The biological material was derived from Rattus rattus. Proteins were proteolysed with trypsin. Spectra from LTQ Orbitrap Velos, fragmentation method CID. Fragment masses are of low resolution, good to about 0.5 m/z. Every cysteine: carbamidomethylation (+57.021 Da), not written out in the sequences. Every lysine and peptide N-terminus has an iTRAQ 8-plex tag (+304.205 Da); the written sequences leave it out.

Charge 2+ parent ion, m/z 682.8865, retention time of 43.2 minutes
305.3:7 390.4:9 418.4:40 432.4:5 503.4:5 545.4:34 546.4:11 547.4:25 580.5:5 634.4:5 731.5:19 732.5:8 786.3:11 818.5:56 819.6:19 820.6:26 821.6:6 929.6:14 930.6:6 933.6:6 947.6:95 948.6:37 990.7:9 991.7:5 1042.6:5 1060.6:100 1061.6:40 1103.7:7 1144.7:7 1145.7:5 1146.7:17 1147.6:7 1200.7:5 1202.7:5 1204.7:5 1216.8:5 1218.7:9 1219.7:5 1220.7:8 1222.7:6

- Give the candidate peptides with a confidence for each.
  IESGELGLSR - 99%

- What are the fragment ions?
  390.4: a1, 418.4: b1, 432.4: y4, 545.4: y5, 546.4: y5 iso1, 547.4: b2, 634.4: b3, 731.5: y7, 732.5: y7 iso1, 818.5: y8, 819.6: y8 iso1, 820.6: b5, 821.6: b5 iso1, 929.6: y9-H2O, 933.6: b6, 947.6: y9, 948.6: y9 iso1, 990.7: b7, 991.7: b7 iso1, 1103.7: b8

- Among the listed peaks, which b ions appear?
  b1, b2, b3, b5, b6, b7 and b8.